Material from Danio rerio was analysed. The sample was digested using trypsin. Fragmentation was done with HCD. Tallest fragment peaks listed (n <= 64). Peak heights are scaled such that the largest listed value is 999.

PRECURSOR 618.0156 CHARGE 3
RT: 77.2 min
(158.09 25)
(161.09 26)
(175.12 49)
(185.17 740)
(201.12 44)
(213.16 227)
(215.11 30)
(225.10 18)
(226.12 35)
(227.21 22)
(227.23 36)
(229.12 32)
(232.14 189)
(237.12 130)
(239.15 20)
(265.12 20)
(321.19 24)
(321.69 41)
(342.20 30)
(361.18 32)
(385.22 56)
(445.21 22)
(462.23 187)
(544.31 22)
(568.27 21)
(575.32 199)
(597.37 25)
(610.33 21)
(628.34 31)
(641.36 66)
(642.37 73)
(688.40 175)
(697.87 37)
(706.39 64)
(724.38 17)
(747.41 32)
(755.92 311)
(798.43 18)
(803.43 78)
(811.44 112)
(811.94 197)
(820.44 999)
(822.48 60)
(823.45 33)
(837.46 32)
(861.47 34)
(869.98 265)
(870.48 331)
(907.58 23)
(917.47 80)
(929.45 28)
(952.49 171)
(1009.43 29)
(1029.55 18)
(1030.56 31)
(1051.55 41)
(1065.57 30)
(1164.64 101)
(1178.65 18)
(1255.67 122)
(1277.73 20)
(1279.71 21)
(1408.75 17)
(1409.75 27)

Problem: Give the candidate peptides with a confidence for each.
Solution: LVEVRPQINDLLTEGR
Assignment confidence: very strong

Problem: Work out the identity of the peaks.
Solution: 820.44 = y14++ | 185.17 = a2+ | 870.48 = y15++ M+1 | 755.92 = y13++ | 869.98 = y15++ | 213.16 = b2+ | 575.32 = y5+ | 811.94 = y14-NH3++ | 232.14 = y2+ | 462.23 = y4+ | 688.40 = y6+ | 1255.67 = y11+ | 811.44 = y14-H2O++ | 1164.64 = b10+ | 917.47 = y8+ | 803.43 = y7+ | 706.39 = y12++ | 822.48 = b7+ | 385.22 = int EVR | 175.12 = y1+ | 201.12 = int VE-CO | 697.87 = y12-NH3++ | 226.12 = int PQ | 861.47 = y15-NH3++ | 361.18 = y3+ | 747.41 = y13-NH3++ | 229.12 = int VE | 1030.56 = y9+ | 628.34 = y11++ | 215.11 = y2-NH3+ | 342.20 = b3+ | 158.09 = y1-NH3+ | 597.37 = b5+ | 445.21 = y4-NH3+ | 568.27 = int PQIND | 1277.73 = b11+

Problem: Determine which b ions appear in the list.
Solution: b2, b3, b5, b7, b10 and b11.

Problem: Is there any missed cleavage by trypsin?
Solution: None present.